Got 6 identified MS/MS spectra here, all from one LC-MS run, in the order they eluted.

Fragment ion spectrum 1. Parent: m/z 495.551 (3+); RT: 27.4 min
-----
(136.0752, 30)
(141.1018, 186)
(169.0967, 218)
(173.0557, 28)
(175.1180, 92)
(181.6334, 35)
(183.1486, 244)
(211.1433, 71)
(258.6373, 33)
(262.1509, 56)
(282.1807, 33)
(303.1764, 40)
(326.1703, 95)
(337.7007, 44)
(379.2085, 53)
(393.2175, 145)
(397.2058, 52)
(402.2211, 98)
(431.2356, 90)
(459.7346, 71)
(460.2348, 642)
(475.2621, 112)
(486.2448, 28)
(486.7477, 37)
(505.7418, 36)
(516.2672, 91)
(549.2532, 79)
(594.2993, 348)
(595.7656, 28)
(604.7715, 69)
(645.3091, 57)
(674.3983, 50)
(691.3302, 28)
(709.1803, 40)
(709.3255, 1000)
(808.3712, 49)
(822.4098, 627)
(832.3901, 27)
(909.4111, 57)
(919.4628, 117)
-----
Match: DGSQSTTYEHGFR (prob. 90%)
Labelled peaks:
-----
(136.0752, 30) [imm Y]
(141.1018, 186) [none]
(169.0967, 218) [none]
(173.0557, 28) [b2]
(175.1180, 92) [y1]
(181.6334, 35) [none]
(183.1486, 244) [none]
(211.1433, 71) [none]
(258.6373, 33) [y4^2+]
(262.1509, 56) [none]
(282.1807, 33) [none]
(303.1764, 40) [none]
(326.1703, 95) [none]
(337.7007, 44) [none]
(379.2085, 53) [y3]
(393.2175, 145) [none]
(397.2058, 52) [none]
(402.2211, 98) [none]
(431.2356, 90) [none]
(459.7346, 71) [none]
(460.2348, 642) [none]
(475.2621, 112) [none]
(486.2448, 28) [none]
(486.7477, 37) [none]
(505.7418, 36) [y8^2+]
(516.2672, 91) [y4]
(549.2532, 79) [y9^2+]
(594.2993, 348) [none]
(595.7656, 28) [none]
(604.7715, 69) [y10-NH3^2+]
(645.3091, 57) [y5]
(674.3983, 50) [none]
(691.3302, 28) [none]
(709.1803, 40) [none]
(709.3255, 1000) [none]
(808.3712, 49) [y6]
(822.4098, 627) [none]
(832.3901, 27) [none]
(909.4111, 57) [none]
(919.4628, 117) [none]
-----
Probable co-eluting peptide: APIDYQGAR, 2+, precursor 495.75. Ions: b2 169.0967, b3 282.1807, y3 303.1764, b4 397.2058, y4 431.2356, y5 594.2993, y6 709.3255, y7 822.4098, y8 919.4628

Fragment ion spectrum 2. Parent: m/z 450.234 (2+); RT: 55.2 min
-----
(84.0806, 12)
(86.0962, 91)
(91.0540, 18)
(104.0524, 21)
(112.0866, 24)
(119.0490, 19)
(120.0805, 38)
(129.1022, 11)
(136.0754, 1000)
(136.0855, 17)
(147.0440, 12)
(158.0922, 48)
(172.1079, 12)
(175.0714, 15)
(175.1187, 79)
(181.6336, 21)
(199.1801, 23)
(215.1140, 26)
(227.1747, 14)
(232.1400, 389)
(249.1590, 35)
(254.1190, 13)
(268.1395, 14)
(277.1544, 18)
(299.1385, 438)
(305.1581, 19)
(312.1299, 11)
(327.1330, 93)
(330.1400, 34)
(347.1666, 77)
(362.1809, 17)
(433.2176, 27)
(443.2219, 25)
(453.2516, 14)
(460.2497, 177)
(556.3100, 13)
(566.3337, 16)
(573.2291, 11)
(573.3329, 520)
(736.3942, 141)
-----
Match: YYLLDGR (prob. 99%)
Labelled peaks:
-----
(84.0806, 12) [none]
(86.0962, 91) [imm L/I]
(91.0540, 18) [none]
(104.0524, 21) [none]
(112.0866, 24) [imm R-NH3]
(119.0490, 19) [none]
(120.0805, 38) [none]
(129.1022, 11) [none]
(136.0754, 1000) [imm Y]
(136.0855, 17) [none]
(147.0440, 12) [none]
(158.0922, 48) [y1-NH3]
(172.1079, 12) [none]
(175.0714, 15) [none]
(175.1187, 79) [y1]
(181.6336, 21) [none]
(199.1801, 23) [internal LL-CO]
(215.1140, 26) [y2-NH3]
(227.1747, 14) [internal LL]
(232.1400, 389) [y2]
(249.1590, 35) [internal YL-CO]
(254.1190, 13) [none]
(268.1395, 14) [none]
(277.1544, 18) [internal YL]
(299.1385, 438) [a2]
(305.1581, 19) [none]
(312.1299, 11) [none]
(327.1330, 93) [b2]
(330.1400, 34) [y3-NH3]
(347.1666, 77) [y3]
(362.1809, 17) [none]
(433.2176, 27) [none]
(443.2219, 25) [y4-NH3]
(453.2516, 14) [none]
(460.2497, 177) [y4]
(556.3100, 13) [y5-NH3]
(566.3337, 16) [none]
(573.2291, 11) [none]
(573.3329, 520) [y5]
(736.3942, 141) [y6]
-----

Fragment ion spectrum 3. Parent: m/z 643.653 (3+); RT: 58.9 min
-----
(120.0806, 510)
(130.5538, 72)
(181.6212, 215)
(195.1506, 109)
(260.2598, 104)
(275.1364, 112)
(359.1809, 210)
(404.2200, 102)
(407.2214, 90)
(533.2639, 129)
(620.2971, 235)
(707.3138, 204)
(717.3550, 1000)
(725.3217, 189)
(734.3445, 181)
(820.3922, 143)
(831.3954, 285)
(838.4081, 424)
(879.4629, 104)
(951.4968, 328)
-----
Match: EGNSHTVILFNPSEQTR (prob. 99%)
Labelled peaks:
-----
(120.0806, 510) [imm F]
(130.5538, 72) [none]
(181.6212, 215) [none]
(195.1506, 109) [none]
(260.2598, 104) [none]
(275.1364, 112) [none]
(359.1809, 210) [y6^2+]
(404.2200, 102) [y3]
(407.2214, 90) [none]
(533.2639, 129) [y4]
(620.2971, 235) [y5]
(707.3138, 204) [b7-H2O]
(717.3550, 1000) [y6]
(725.3217, 189) [b7]
(734.3445, 181) [none]
(820.3922, 143) [b8-H2O]
(831.3954, 285) [y7]
(838.4081, 424) [b8]
(879.4629, 104) [none]
(951.4968, 328) [b9]
-----

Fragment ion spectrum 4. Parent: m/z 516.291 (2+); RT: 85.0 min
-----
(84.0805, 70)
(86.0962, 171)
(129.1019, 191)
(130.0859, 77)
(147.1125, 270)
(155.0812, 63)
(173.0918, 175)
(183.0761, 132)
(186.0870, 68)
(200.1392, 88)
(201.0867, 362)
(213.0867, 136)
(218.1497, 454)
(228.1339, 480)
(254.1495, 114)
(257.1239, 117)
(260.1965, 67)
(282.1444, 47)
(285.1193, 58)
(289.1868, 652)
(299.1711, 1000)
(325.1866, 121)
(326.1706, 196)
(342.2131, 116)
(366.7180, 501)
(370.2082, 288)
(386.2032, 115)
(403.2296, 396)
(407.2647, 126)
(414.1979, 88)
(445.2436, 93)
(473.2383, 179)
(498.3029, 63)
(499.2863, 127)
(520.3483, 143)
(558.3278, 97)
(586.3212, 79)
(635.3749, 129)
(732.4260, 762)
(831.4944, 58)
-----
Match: EAVPDIFLK (prob. 99%)
Labelled peaks:
-----
(84.0805, 70) [imm K-NH3]
(86.0962, 171) [imm L/I]
(129.1019, 191) [y1-H2O]
(130.0859, 77) [y1-NH3]
(147.1125, 270) [y1]
(155.0812, 63) [none]
(173.0918, 175) [a2]
(183.0761, 132) [b2-H2O]
(186.0870, 68) [none]
(200.1392, 88) [none]
(201.0867, 362) [b2]
(213.0867, 136) [none]
(218.1497, 454) [none]
(228.1339, 480) [none]
(254.1495, 114) [none]
(257.1239, 117) [none]
(260.1965, 67) [y2]
(282.1444, 47) [b3-H2O]
(285.1193, 58) [none]
(289.1868, 652) [none]
(299.1711, 1000) [none]
(325.1866, 121) [none]
(326.1706, 196) [internal PDI]
(342.2131, 116) [none]
(366.7180, 501) [y6^2+]
(370.2082, 288) [none]
(386.2032, 115) [none]
(403.2296, 396) [none]
(407.2647, 126) [y3]
(414.1979, 88) [none]
(445.2436, 93) [none]
(473.2383, 179) [internal PDIF]
(498.3029, 63) [none]
(499.2863, 127) [none]
(520.3483, 143) [y4]
(558.3278, 97) [none]
(586.3212, 79) [internal PDIFL]
(635.3749, 129) [y5]
(732.4260, 762) [y6]
(831.4944, 58) [y7]
-----

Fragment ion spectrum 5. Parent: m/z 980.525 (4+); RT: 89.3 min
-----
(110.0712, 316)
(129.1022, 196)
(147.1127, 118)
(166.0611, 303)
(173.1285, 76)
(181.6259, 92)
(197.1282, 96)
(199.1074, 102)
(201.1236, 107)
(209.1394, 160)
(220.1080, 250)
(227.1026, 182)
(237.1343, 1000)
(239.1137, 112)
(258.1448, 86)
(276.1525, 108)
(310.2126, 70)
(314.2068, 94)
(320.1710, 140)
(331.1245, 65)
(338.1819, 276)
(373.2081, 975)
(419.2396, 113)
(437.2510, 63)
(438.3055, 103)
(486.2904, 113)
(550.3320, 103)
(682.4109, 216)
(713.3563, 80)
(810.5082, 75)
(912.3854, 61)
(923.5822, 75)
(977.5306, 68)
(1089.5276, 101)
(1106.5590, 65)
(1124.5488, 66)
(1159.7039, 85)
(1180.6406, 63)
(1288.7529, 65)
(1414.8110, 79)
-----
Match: VHTVLISTQHDETVTNDEIAADLKEHVIKPVIPEK (prob. 90%)
Source protein: S-adenosylmethionine synthase 4 (METK4, Q9LUT2)
Organism: Arabidopsis thaliana
Labelled peaks:
-----
(110.0712, 316) [imm H]
(129.1022, 196) [y1-H2O]
(147.1127, 118) [y1]
(166.0611, 303) [none]
(173.1285, 76) [internal TV-CO]
(181.6259, 92) [none]
(197.1282, 96) [internal PV]
(199.1074, 102) [internal PE-CO]
(201.1236, 107) [internal TV]
(209.1394, 160) [a2]
(220.1080, 250) [none]
(227.1026, 182) [internal PE]
(237.1343, 1000) [b2]
(239.1137, 112) [internal HT]
(258.1448, 86) [y2-H2O]
(276.1525, 108) [y2]
(310.2126, 70) [internal PVI]
(314.2068, 94) [internal TVL]
(320.1710, 140) [b3-H2O]
(331.1245, 65) [internal TND]
(338.1819, 276) [b3]
(373.2081, 975) [y3]
(419.2396, 113) [b4-H2O]
(437.2510, 63) [b4]
(438.3055, 103) [internal VIKP]
(486.2904, 113) [y4]
(550.3320, 103) [b5]
(682.4109, 216) [y6]
(713.3563, 80) [none]
(810.5082, 75) [y7]
(912.3854, 61) [none]
(923.5822, 75) [y8]
(977.5306, 68) [none]
(1089.5276, 101) [none]
(1106.5590, 65) [none]
(1124.5488, 66) [none]
(1159.7039, 85) [y10]
(1180.6406, 63) [none]
(1288.7529, 65) [y11]
(1414.8110, 79) [none]
-----

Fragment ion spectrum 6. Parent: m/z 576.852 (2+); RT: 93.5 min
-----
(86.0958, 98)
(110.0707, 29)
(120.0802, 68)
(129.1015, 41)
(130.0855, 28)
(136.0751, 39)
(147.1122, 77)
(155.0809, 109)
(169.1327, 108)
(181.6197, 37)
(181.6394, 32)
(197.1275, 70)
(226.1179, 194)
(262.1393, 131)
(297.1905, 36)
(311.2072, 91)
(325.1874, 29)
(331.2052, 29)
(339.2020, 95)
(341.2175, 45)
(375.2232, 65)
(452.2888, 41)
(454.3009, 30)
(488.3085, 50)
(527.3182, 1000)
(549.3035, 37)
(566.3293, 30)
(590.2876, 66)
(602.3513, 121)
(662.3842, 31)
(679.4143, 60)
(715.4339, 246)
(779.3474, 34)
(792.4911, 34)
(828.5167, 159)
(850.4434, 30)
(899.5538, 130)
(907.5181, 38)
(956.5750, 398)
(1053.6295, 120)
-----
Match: VPGAILNLIDK (prob. 99%)
Labelled peaks:
-----
(86.0958, 98) [imm L/I]
(110.0707, 29) [none]
(120.0802, 68) [none]
(129.1015, 41) [y1-H2O]
(130.0855, 28) [y1-NH3]
(136.0751, 39) [none]
(147.1122, 77) [y1]
(155.0809, 109) [internal PG]
(169.1327, 108) [a2]
(181.6197, 37) [none]
(181.6394, 32) [none]
(197.1275, 70) [b2]
(226.1179, 194) [internal PGA]
(262.1393, 131) [y2]
(297.1905, 36) [a4]
(311.2072, 91) [none]
(325.1874, 29) [b4]
(331.2052, 29) [none]
(339.2020, 95) [internal PGAI]
(341.2175, 45) [internal ILN]
(375.2232, 65) [y3]
(452.2888, 41) [internal PGAIL]
(454.3009, 30) [internal ILNL]
(488.3085, 50) [y4]
(527.3182, 1000) [y10^2+]
(549.3035, 37) [none]
(566.3293, 30) [internal PGAILN]
(590.2876, 66) [none]
(602.3513, 121) [y5]
(662.3842, 31) [none]
(679.4143, 60) [none]
(715.4339, 246) [y6]
(779.3474, 34) [none]
(792.4911, 34) [none]
(828.5167, 159) [y7]
(850.4434, 30) [none]
(899.5538, 130) [y8]
(907.5181, 38) [none]
(956.5750, 398) [y9]
(1053.6295, 120) [y10]
-----

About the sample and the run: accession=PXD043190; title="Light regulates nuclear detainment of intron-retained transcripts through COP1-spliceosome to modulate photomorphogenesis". The sample was prepared from Arabidopsis thaliana. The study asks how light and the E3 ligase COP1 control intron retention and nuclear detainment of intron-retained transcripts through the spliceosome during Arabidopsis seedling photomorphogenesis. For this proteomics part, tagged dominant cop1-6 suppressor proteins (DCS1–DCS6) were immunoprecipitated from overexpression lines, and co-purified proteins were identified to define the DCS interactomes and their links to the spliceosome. The sample: genotype: DCS3 overexpression (HA tag); treatment: immunoprecipitation bait DCS3 (HA tag). The protease used was trypsin. Fragment spectra were generated by HCD and measured on Orbitrap Fusion.